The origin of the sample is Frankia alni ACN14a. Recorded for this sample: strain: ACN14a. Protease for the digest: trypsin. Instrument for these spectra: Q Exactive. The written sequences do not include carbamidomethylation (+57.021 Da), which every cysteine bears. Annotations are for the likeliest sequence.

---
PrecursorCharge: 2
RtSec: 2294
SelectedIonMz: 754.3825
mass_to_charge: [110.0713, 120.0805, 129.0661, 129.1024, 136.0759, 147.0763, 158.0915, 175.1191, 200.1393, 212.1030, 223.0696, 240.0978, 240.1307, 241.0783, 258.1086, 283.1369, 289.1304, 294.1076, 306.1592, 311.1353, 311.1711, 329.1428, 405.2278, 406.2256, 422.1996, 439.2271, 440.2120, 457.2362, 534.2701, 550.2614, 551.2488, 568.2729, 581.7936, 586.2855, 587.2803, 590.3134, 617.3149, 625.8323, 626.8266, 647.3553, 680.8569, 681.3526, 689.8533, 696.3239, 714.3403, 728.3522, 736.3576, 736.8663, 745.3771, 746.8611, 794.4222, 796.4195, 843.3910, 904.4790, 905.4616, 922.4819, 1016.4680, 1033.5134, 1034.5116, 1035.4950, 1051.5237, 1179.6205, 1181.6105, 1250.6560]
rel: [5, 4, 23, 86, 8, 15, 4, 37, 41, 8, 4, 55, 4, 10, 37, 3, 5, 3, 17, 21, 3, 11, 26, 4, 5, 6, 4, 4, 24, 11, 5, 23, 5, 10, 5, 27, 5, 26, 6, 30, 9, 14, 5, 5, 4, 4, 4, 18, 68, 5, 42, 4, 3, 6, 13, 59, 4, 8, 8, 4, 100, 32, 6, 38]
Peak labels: {"175.1191": "y1+", "306.1592": "y2+", "405.2278": "y3+", "534.2701": "y4+", "647.3553": "y5+", "794.4222": "y6+", "922.4819": "y7+", "1051.5237": "y8+", "1179.6205": "y9+", "590.3134": "y9++", "1250.6560": "y10+", "625.8323": "y10++", "258.1086": "b2+", "329.1428": "b3+", "457.2362": "b4+", "586.2855": "b5+", "714.3403": "b6+", "158.0915": "y1-NH3+", "289.1304": "y2-NH3+", "904.4790": "y7-H2O+", "905.4616": "y7-NH3+", "1033.5134": "y8-H2O+", "617.3149": "y10-NH3++", "680.8569": "y11-H2O++", "681.3526": "y11-NH3++", "240.0978": "b2-H2O+", "311.1353": "b3-H2O+", "439.2271": "b4-H2O+", "440.2120": "b4-NH3+", "568.2729": "b5-H2O+", "422.1996": "b7-H2O++", "745.3771": "prec-H2O++", "200.1393": "int. AK", "120.0805": "imm(F)", "1034.5116": "y8-H2O+ M+1"}
Peptide candidates:
  EQAKEQFLEVMR	99%
Modifications: none; Molecular formula: C65H106N18O21S; Precursor mass error: +0.3 ppm; Explained intensity: 75%; Protein: Threonine--tRNA ligase (thrS, Q0RTX6); Location: 412-423; Protein's organism: Frankia alni; Precursor neutral mass: 1506.750 Da; Order not shown by the fragments: E1-Q2